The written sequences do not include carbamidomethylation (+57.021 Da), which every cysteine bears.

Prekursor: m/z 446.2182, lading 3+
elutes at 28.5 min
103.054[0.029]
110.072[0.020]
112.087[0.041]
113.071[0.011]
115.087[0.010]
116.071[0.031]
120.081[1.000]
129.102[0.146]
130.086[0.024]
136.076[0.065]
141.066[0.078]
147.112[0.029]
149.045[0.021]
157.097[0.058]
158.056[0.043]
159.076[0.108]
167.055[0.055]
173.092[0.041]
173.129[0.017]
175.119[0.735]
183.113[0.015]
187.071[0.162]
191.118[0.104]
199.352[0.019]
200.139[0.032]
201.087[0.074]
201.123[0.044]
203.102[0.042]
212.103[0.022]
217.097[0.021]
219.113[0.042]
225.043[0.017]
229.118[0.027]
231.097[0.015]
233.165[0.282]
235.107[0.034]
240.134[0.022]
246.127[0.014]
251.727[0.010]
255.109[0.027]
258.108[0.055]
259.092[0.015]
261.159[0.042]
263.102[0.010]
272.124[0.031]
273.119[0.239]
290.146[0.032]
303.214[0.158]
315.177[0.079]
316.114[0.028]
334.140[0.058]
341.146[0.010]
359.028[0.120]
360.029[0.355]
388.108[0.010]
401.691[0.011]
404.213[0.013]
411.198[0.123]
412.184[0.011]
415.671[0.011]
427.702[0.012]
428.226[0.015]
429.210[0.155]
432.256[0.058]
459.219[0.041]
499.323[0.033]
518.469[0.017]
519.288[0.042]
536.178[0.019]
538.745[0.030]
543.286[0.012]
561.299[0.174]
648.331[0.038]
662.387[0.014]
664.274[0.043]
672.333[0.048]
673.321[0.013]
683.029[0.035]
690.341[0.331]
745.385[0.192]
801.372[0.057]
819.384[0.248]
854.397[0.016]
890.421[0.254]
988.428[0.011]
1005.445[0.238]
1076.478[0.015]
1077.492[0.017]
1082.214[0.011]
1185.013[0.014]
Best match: LFADAEEEEKR - almost certain, 99%
Modifications: none
Formula: C57H89N15O22
Monoisotopic mass: 1335.6307 Da
Precursor error: +1.6 ppm
Share of listed intensity explained: 64%
Bonds covered: 9 of 10
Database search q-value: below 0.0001
Source protein: Vesicle-fusing ATPase (G4VMW9)
Protein positions: 305-315
Species: Schistosoma mansoni
Precursor neutral mass: 1335.633 Da
Peak labels: 112.087 imm(R-NH3), 120.081 imm(F), 159.076 internal-AD-CO, 173.092 internal-AE-CO, 175.119 y1, 187.071 internal-AD, 191.118 internal-FA-CO, 201.087 internal-AE, 219.113 internal-FA, 231.097 internal-EE-CO, 233.165 a2, 258.108 internal-ADA, 259.092 internal-EE, 261.159 b2, 303.214 y2, 316.114 internal-DAE, 334.140 internal-FAD, 429.210 b4-H2O, 432.256 y3, 538.745 y9++, 543.286 y4-H2O, 561.299 y4, 672.333 y5-H2O, 690.341 y5, 801.372 y6-H2O, 819.384 y6, 890.421 y7, 988.428 y8-NH3, 1005.445 y8, 1076.478 y9

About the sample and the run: Taxonomy: Schistosoma mansoni. The sample: material: esophageal fragment; time: adult, 45 days after mouse infection. The protease used was trypsin.